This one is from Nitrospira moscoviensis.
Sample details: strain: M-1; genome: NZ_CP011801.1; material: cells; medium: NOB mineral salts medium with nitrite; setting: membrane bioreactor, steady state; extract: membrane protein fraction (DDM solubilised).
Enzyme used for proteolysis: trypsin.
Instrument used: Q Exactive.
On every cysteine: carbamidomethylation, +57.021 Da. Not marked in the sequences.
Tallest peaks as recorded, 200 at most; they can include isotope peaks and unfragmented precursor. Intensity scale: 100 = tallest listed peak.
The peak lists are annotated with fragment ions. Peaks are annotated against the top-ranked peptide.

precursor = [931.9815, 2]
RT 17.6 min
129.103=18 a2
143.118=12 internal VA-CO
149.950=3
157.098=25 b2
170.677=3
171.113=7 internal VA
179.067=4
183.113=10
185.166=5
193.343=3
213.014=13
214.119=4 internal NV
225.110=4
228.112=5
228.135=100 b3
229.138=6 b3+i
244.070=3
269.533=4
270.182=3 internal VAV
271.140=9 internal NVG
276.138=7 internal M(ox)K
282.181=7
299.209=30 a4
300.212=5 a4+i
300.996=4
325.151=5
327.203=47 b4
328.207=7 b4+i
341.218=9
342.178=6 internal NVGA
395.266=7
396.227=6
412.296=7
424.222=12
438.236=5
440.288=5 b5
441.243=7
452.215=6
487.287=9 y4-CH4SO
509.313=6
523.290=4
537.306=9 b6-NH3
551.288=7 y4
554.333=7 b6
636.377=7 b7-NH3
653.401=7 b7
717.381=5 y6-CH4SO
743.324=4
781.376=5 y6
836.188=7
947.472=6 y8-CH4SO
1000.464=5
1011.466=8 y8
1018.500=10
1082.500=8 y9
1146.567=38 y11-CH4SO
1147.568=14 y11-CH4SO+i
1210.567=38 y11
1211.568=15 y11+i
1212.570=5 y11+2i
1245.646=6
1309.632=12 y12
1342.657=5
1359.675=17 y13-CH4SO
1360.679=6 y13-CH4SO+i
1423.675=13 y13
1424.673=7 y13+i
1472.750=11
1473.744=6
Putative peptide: GVAVINVGAATETEM(ox)KEK [99%]
Mods: oxidation on M15
Precursor mass error: +1.6 ppm
Matched intensity: 73%
Backbone bonds with an ion: 10 of 17
From protein: Chaperonin GroEL (groEL, A0A0K2G9S5)
Species: Nitrospira moscoviensis
Peptide ends: one end was not made by the enzyme